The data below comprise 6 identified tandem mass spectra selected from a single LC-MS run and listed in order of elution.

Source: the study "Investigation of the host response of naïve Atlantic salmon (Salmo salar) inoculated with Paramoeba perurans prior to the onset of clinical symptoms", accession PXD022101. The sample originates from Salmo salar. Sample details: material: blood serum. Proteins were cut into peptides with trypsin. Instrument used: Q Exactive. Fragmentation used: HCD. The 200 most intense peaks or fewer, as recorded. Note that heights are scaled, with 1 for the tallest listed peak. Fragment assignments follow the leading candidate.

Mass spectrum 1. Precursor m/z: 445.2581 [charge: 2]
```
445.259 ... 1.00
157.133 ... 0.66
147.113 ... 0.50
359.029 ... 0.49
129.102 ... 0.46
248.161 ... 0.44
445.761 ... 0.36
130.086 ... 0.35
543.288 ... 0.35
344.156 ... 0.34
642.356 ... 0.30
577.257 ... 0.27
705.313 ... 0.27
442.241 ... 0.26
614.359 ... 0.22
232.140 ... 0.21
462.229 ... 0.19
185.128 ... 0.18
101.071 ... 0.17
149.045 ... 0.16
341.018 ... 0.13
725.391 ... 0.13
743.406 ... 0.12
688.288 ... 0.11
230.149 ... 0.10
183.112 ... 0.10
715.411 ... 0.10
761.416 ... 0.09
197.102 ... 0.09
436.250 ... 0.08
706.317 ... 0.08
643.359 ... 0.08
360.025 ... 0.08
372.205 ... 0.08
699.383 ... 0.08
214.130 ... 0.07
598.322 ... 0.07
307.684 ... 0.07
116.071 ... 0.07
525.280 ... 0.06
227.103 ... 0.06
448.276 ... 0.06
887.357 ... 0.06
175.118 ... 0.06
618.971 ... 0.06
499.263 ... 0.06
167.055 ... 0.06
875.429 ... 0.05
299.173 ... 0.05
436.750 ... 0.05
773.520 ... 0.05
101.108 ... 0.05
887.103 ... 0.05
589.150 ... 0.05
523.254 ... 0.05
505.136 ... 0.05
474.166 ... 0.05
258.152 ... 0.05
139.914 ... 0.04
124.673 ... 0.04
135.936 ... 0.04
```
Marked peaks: 101.11 -> K immonium | 129.10 -> y(1)-H2O | 130.09 -> y(1)-NH3 | 147.11 -> y(1) | 197.10 -> b(2)-NH3 | 214.13 -> b(2) | 230.15 -> y(2)-H2O | 248.16 -> y(2) | 372.21 -> b(7)++ | 436.25 -> prec-H2O++ | 436.75 -> prec-H2O++ iso1 | 442.24 -> b(4) | 445.26 -> prec++ | 445.76 -> prec++ iso1 | 448.28 -> y(4) | 525.28 -> b(5)-H2O | 543.29 -> b(5) | 614.36 -> a(6) | 642.36 -> b(6) | 643.36 -> b(6) iso1 | 715.41 -> a(7) | 725.39 -> b(7)-H2O | 743.41 -> b(7)
Proposed sequence: GRIDTVTK - 0.95
Matched intensity: 53%

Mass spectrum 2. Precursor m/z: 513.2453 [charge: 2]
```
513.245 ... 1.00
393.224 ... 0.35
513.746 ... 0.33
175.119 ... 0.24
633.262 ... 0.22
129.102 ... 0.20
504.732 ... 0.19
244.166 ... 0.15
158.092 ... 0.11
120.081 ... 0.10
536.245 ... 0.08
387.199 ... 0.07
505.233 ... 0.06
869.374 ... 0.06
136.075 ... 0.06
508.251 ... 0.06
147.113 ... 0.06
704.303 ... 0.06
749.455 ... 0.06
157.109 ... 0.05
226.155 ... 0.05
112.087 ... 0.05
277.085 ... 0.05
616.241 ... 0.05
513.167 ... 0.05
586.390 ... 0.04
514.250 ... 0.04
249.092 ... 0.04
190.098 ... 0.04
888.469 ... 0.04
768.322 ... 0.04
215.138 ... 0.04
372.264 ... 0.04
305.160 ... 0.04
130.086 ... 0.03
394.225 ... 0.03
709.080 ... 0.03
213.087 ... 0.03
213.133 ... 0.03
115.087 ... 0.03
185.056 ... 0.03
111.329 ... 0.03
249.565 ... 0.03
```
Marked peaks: 112.09 -> R-NH3 immonium | 120.08 -> F immonium | 157.11 -> y(1)-H2O | 158.09 -> y(1)-NH3 | 175.12 -> y(1) | 305.16 -> y(2)-NH3 | 387.20 -> b(3) | 393.22 -> y(3) | 394.23 -> y(3) iso1 | 504.73 -> prec-NH3++ | 505.23 -> prec-NH3++ iso1 | 508.25 -> y(4) | 513.25 -> prec++ | 513.75 -> prec++ iso1 | 514.25 -> prec++ iso2 | 616.24 -> b(5)-NH3 | 633.26 -> b(5) | 704.30 -> b(6) | 869.37 -> y(7)
Proposed sequence: RTEMDAFR - 0.99
Matched intensity: 71%

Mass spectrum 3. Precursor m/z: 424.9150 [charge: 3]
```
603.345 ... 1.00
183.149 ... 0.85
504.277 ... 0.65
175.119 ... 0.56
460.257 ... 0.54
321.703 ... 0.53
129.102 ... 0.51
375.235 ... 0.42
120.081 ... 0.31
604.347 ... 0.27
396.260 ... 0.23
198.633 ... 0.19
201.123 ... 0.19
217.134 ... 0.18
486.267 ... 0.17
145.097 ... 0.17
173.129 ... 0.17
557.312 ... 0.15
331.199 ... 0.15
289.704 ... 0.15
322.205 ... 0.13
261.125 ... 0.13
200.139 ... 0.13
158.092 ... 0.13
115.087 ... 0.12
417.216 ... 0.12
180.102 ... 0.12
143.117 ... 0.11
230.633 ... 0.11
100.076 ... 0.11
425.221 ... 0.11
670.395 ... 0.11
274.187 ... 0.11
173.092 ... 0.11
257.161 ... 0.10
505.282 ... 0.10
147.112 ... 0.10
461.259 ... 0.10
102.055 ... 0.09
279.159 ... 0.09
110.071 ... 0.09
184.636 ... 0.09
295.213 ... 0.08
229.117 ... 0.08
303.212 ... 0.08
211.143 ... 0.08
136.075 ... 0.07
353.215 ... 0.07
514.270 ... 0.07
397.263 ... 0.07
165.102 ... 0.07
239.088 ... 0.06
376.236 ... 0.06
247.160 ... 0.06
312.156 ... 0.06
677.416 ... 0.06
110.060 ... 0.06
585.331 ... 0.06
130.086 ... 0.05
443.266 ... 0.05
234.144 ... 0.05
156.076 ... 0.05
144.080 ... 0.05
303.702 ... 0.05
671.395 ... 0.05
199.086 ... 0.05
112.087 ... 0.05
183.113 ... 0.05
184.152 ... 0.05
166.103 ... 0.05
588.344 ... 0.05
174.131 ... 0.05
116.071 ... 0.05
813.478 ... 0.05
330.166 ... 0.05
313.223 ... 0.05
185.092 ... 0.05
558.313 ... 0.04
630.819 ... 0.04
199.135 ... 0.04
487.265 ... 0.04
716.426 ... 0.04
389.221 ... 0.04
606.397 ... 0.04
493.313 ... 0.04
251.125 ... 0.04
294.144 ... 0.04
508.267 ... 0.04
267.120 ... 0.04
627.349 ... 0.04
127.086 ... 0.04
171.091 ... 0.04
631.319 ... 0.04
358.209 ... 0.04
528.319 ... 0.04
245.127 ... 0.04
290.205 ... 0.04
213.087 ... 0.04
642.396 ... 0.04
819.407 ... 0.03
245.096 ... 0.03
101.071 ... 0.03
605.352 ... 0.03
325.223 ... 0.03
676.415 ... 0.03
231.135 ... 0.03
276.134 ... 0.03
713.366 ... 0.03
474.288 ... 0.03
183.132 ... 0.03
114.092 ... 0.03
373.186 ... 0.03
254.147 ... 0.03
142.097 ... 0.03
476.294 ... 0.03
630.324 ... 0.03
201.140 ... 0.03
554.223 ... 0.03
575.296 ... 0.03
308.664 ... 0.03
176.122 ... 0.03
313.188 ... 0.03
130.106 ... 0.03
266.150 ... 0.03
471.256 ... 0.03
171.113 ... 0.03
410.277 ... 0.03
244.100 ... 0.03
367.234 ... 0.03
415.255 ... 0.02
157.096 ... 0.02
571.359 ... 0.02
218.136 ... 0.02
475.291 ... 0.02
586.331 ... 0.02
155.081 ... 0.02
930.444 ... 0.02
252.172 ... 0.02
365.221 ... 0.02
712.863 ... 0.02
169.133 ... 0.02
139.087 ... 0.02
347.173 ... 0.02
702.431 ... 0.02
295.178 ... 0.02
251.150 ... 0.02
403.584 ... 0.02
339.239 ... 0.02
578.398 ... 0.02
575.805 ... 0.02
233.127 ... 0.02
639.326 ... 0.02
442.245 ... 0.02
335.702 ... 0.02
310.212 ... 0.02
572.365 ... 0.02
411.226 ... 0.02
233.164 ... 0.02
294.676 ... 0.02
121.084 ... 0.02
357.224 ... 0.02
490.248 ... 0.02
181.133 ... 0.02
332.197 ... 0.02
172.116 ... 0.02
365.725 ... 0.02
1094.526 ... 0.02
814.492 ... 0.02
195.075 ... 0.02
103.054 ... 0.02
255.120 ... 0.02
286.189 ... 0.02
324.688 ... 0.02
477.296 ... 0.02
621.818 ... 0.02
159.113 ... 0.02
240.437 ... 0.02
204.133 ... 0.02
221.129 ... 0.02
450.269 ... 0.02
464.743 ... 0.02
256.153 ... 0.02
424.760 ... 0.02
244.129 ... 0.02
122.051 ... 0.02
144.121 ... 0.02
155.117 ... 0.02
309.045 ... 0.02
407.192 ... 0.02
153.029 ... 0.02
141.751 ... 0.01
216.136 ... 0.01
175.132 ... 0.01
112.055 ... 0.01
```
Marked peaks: 102.06 -> E immonium | 112.09 -> R-NH3 immonium | 158.09 -> y(1)-NH3 | 175.12 -> y(1) | 176.12 -> y(1) iso1 | 183.11 -> b(2)-NH3 | 200.14 -> b(2) | 201.14 -> b(2) iso1 | 230.63 -> b(4)++ | 231.14 -> b(4)++ iso1 | 244.13 -> y(4)-NH3++ | 257.16 -> y(2)-NH3 | 274.19 -> y(2) | 279.16 -> b(5)++ | 295.21 -> b(3)-H2O | 310.21 -> int(PIV) | 312.16 -> int(VET-H2O) | 313.22 -> b(3) | 330.17 -> int(VET) | 335.70 -> b(6)++ | 357.22 -> y(3)-H2O | 358.21 -> y(3)-NH3 | 375.24 -> y(3) | 376.24 -> y(3) iso1 | 389.22 -> int(KLM(+15.99)) | 396.26 -> b(4)-CH4SO | 397.26 -> b(4)-CH4SO iso1 | 403.58 -> prec-CH4SO+++ | 442.25 -> b(4)-H2O | 460.26 -> b(4) | 461.26 -> b(4) iso1 | 486.27 -> y(4)-H2O | 493.31 -> b(5)-CH4SO | 504.28 -> y(4) | 505.28 -> y(4) iso1 | 557.31 -> b(5) | 558.31 -> b(5) iso1 | 585.33 -> y(5)-H2O | 586.33 -> y(5)-H2O iso1 | 603.35 -> y(5) | 604.35 -> y(5) iso1 | 605.35 -> y(5) iso2 | 606.40 -> b(6)-CH4SO | 642.40 -> a(6) | 670.40 -> b(6) | 671.40 -> b(6) iso1 | 716.43 -> y(6) | 813.48 -> y(7)
Proposed sequence: AKLM(+15.99)PIVETVR - 0.99
Matched intensity: 42%

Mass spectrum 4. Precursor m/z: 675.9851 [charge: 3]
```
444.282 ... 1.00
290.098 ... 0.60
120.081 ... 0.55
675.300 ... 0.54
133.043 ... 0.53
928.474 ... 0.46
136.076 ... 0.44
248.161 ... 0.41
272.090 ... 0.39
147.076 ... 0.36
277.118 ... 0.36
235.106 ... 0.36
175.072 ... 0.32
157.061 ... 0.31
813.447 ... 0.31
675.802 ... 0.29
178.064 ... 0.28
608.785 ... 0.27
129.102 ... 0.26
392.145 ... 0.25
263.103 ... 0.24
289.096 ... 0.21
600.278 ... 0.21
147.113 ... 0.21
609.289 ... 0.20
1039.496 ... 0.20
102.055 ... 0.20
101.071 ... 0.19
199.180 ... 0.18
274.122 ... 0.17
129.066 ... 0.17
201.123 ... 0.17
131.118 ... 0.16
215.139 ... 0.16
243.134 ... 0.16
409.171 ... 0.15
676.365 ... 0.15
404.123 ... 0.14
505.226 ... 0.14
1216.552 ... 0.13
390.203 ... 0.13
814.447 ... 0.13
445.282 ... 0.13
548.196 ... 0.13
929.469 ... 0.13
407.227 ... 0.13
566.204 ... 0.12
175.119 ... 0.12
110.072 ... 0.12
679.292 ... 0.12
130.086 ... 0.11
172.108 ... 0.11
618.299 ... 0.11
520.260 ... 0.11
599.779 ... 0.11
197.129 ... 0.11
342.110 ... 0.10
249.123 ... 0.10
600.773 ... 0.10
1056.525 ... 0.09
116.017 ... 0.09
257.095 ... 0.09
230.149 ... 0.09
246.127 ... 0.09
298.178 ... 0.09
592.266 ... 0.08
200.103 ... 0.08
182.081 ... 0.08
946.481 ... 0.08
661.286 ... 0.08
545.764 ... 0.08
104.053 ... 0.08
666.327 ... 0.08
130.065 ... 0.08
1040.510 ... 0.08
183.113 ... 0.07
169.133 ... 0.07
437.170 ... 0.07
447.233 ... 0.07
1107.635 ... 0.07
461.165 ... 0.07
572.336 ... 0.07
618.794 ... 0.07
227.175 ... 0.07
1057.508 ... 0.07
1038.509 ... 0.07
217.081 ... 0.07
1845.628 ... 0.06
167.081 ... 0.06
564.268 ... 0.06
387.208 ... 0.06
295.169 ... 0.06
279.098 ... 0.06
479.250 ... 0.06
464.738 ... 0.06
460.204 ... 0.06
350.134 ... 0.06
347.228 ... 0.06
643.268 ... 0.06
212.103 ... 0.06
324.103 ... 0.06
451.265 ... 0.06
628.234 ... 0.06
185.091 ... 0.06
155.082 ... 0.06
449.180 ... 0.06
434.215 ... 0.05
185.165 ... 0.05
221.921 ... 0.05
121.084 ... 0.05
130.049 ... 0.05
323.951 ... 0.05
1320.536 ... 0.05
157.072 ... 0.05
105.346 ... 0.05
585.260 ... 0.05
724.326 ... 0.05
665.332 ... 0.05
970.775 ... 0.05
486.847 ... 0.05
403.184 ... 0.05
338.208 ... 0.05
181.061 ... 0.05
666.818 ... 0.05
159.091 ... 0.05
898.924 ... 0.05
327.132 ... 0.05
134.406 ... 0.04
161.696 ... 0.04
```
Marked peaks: 101.07 -> Q immonium | 102.06 -> E immonium | 120.08 -> F immonium | 121.08 -> F immonium iso1 | 129.10 -> y(1)-H2O | 130.09 -> y(1)-NH3 | 133.04 -> C(cam) immonium | 147.08 -> a(2) | 147.11 -> y(1) | 157.06 -> b(2)-H2O | 169.13 -> int(PV-CO) | 175.07 -> b(2) | 183.11 -> int(VT-H2O) | 197.13 -> int(PV) | 199.18 -> int(LL-CO) | 201.12 -> int(VT) | 215.14 -> int(EL-CO) | 227.18 -> int(LL) | 230.15 -> y(2)-H2O | 235.11 -> int(DF-CO) | 243.13 -> int(EL) | 246.13 -> int(LC(+57.02)-CO) | 248.16 -> y(2) | 249.12 -> int(FE-CO) | 263.10 -> int(DF) | 272.09 -> b(3)-H2O | 274.12 -> int(LC(+57.02)) | 277.12 -> int(FE) | 289.10 -> int(C(+57.02)Q) | 290.10 -> b(3) | 298.18 -> int(PVT) | 347.23 -> y(3) | 350.13 -> int(SDF) | 387.21 -> int(LLC(+57.02)) | 390.20 -> int(FEL) | 392.15 -> int(DFE) | 404.12 -> int(C(+57.02)QD) | 407.23 -> y(8)-H2O++ | 409.17 -> a(4) | 437.17 -> b(4) | 444.28 -> y(4) | 445.28 -> y(4) iso1 | 464.74 -> y(9)-H2O++ | 505.23 -> int(DFEL) | 548.20 -> b(5)-H2O | 566.20 -> b(5) | 572.34 -> y(5) | 608.79 -> y(11)-H2O++ | 609.29 -> y(11)-H2O++ iso1 | 661.29 -> b(6)-H2O | 665.33 -> y(12)-H2O++ | 679.29 -> b(6) | 813.45 -> y(8)-H2O | 814.45 -> y(8)-H2O iso1 | 928.47 -> y(9)-H2O | 929.47 -> y(9)-H2O iso1 | 946.48 -> y(9) | 1056.53 -> y(10)-H2O | 1057.51 -> y(10)-NH3 | 1216.55 -> y(11)-H2O
Proposed sequence: SSDFELLC(+57.02)QDGTTQPVTK - 0.99
Matched intensity: 65%

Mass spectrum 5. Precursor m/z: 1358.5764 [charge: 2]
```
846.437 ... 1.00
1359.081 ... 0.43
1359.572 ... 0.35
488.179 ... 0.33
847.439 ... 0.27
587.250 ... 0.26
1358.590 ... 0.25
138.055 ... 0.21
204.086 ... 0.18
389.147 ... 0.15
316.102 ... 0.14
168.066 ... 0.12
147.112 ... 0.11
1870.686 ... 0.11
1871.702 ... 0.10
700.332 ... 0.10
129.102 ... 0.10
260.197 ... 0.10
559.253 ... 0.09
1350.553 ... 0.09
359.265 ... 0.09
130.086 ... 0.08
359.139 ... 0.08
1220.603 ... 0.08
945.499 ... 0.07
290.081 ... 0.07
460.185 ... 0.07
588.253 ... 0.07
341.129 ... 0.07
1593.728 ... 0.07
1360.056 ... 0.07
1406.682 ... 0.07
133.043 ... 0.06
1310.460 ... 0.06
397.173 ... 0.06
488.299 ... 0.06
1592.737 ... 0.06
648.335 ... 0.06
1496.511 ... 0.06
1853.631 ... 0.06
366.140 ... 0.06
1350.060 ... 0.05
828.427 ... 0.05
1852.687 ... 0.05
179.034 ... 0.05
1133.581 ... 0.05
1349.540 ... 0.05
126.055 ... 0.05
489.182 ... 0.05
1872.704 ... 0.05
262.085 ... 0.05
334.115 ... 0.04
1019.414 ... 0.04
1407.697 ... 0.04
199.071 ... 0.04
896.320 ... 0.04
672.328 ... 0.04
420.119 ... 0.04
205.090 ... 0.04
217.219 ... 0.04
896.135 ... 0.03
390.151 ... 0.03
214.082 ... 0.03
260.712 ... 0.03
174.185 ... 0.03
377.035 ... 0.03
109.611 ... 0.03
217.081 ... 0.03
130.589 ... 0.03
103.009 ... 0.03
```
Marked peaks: 129.10 -> y(1)-H2O | 130.09 -> y(1)-NH3 | 133.04 -> C(cam) immonium | 147.11 -> y(1) | 199.07 -> int(SE-H2O) | 214.08 -> b(3)-H2O | 217.08 -> int(SE) | 260.20 -> y(2) | 262.09 -> int(TC(+57.02)) | 290.08 -> int(C(+57.02)E) | 341.13 -> int(PTC(+57.02)-H2O) | 359.14 -> int(PTC(+57.02)) | 359.27 -> y(3) | 389.15 -> int(C(+57.02)EV) | 390.15 -> int(C(+57.02)EV) iso1 | 488.18 -> int(PTC(+57.02)E) | 488.30 -> y(4) | 489.18 -> int(PTC(+57.02)E) iso1 | 587.25 -> int(PTC(+57.02)EV) | 588.25 -> int(PTC(+57.02)EV) iso1 | 648.34 -> y(5) | 700.33 -> int(PTC(+57.02)EVI) | 828.43 -> y(7)-H2O | 846.44 -> y(7) | 847.44 -> y(7) iso1 | 945.50 -> y(8) | 1133.58 -> y(10) | 1220.60 -> y(11) | 1310.46 -> b(12) | 1350.06 -> prec-NH3++ | 1350.55 -> prec-NH3++ iso1 | 1406.68 -> y(12) | 1407.70 -> y(12) iso1 | 1496.51 -> b(13) | 1592.74 -> y(14) | 1593.73 -> y(14) iso1 | 1852.69 -> b(17)-H2O | 1870.69 -> b(17) | 1871.70 -> b(17) iso1 | 1872.70 -> b(17) iso2
Proposed sequence: GSSEMDC(+57.02)NDKGEWSSTVPTC(+57.02)EVIK - 0.90
Matched intensity: 62%

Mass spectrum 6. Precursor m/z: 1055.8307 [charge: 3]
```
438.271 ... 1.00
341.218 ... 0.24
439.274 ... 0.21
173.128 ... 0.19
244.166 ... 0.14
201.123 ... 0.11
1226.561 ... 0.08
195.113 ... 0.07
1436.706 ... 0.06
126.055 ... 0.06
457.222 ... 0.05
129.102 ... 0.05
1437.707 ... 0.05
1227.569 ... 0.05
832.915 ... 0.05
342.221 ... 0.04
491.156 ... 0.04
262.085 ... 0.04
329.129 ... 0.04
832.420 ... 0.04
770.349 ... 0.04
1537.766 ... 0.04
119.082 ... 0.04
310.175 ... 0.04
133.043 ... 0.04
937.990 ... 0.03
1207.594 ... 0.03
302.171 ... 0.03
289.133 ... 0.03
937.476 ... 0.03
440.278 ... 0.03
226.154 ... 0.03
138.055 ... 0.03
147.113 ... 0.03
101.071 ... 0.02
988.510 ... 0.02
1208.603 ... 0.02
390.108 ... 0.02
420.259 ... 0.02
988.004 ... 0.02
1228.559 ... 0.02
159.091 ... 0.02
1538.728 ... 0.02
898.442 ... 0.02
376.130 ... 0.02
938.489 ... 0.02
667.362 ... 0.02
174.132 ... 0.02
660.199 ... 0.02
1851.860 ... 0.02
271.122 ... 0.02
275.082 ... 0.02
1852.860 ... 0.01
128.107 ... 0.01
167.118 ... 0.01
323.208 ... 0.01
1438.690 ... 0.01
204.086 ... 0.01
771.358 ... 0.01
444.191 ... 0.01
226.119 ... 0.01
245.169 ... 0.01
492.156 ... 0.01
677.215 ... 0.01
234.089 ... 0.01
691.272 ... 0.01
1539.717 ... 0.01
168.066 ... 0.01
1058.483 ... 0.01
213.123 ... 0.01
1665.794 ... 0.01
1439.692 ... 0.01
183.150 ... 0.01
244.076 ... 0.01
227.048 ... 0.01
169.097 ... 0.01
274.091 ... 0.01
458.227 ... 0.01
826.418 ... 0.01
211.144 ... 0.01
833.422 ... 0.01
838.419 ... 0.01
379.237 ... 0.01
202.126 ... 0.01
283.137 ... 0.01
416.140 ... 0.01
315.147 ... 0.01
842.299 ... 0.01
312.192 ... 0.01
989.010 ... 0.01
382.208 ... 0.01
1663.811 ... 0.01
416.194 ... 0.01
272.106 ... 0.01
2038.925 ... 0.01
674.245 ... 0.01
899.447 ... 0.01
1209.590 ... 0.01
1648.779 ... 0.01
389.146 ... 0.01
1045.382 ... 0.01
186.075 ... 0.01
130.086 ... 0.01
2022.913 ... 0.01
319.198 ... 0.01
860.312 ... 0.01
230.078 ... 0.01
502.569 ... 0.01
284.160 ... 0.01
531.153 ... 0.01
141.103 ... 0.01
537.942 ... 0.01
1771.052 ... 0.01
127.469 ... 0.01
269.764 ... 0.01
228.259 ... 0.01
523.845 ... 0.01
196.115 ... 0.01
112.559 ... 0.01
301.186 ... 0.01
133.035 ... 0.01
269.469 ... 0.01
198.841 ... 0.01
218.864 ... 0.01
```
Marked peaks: 101.07 -> Q immonium | 129.10 -> y(1)-H2O | 130.09 -> y(1)-NH3 | 133.04 -> C(cam) immonium | 141.10 -> int(PA-CO) | 147.11 -> y(1) | 159.09 -> W immonium | 167.12 -> int(PP-CO) | 169.10 -> int(PA) | 173.13 -> a(2) | 174.13 -> a(2) iso1 | 183.15 -> int(PL-CO) | 195.11 -> int(PP) | 196.12 -> int(PP) iso1 | 201.12 -> b(2) | 202.13 -> b(2) iso1 | 211.14 -> int(PL) | 226.12 -> int(PQ) | 226.15 -> y(2)-H2O | 230.08 -> int(ND) | 234.09 -> int(TC(+57.02)-CO) | 244.08 -> int(TC(+57.02)-H2O) | 244.17 -> y(2) | 245.17 -> y(2) iso1 | 262.09 -> int(TC(+57.02)) | 275.08 -> int(C(+57.02)N) | 284.16 -> b(3)-H2O | 289.13 -> int(C(+57.02)K) | 302.17 -> b(3) | 312.19 -> int(TPL) | 315.15 -> int(WQ) | 323.21 -> y(3)-H2O | 329.13 -> int(PAC(+57.02)) | 341.22 -> y(3) | 342.22 -> y(3) iso1 | 376.13 -> int(TC(+57.02)N) | 382.21 -> int(PQGV) | 389.15 -> int(IC(+57.02)D) | 390.11 -> int(C(+57.02)ND) | 416.14 -> int(NDGE) | 416.19 -> int(WQT) | 420.26 -> y(4)-H2O | 438.27 -> y(4) | 439.27 -> y(4) iso1 | 440.28 -> y(4) iso2 | 444.19 -> b(4)-H2O | 457.22 -> int(PAC(+57.02)K) | 458.23 -> int(PAC(+57.02)K) iso1 | 491.16 -> int(TC(+57.02)ND) | 492.16 -> int(TC(+57.02)ND) iso1 | 667.36 -> int(PLPAC(+57.02)K) | 674.25 -> b(6)-NH3 | 691.27 -> b(6) | 826.42 -> y(7) | 832.42 -> y(15)++ | 832.92 -> y(15)++ iso1 | 833.42 -> y(15)++ iso2 | 860.31 -> b(8)-NH3 | 988.00 -> y(18)++ | 988.51 -> y(18)++ iso1 | 989.01 -> y(18)++ iso2 | 1209.59 -> y(21)++
Proposed sequence: TVTC(+57.02)NDGEWQTPLPAC(+57.02)KPQGVIC(+57.02)DPPPK - 0.90
Matched intensity: 74%